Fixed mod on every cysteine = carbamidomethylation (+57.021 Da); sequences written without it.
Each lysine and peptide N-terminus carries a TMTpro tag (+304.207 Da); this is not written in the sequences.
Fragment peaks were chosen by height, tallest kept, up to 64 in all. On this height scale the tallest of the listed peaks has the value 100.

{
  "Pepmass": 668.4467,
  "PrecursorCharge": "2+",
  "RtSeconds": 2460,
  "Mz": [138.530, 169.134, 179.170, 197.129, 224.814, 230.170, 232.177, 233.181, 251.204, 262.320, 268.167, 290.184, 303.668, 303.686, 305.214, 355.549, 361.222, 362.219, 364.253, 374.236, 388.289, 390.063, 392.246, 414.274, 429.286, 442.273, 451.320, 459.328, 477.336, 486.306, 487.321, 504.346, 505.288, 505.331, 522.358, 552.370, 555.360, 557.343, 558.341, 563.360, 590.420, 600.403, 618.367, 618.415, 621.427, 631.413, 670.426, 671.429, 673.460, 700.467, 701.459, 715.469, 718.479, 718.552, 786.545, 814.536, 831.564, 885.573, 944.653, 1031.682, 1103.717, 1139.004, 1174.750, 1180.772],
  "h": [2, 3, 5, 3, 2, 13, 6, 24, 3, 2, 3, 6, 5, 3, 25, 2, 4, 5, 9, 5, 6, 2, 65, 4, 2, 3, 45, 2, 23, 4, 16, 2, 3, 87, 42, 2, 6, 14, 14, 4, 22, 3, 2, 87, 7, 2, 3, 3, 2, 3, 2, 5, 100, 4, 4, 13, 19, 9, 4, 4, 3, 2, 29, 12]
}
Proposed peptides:
* SLLPVAK (confidence 0.99)
PTMs: only the fixed ones
Precursor error: +0.4 ppm
Intensity explained: 73%
Bond coverage: 6 of 6
Protein: UTP--glucose-1-phosphate uridylyltransferase (UGP2, Q16851)
Organism: Homo sapiens
Measured neutral mass: 1334.879 Da
Termini: one end was not made by the enzyme
Peak annotations: [(169.134, "internal-PV-28"), (197.129, "internal-PV"), (268.167, "internal-PVA"), (305.214, "cleaved tag"), (364.253, "a1"), (392.246, "b1"), (451.320, "y1"), (477.336, "a2"), (487.321, "b2-18"), (504.346, "y2-18"), (505.331, "b2"), (522.358, "y2"), (590.420, "a3"), (600.403, "b3-18"), (618.415, "b3"), (621.427, "y3"), (700.467, "y4-18"), (701.459, "y4-17"), (715.469, "b4"), (718.479, "y4"), (786.545, "a5"), (814.536, "b5"), (831.564, "y5"), (885.573, "b6"), (944.653, "y6")]

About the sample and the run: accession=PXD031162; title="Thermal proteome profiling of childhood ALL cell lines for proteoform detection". Source organism: Homo sapiens. Sample conditions: material: cells; health: childhood B cell precursor acute lymphoblastic leukemia; extract: soluble protein after heat treatment; fraction: 56. The digestion used trypsin. Fragmentation by HCD; spectra measured on Q Exactive HF.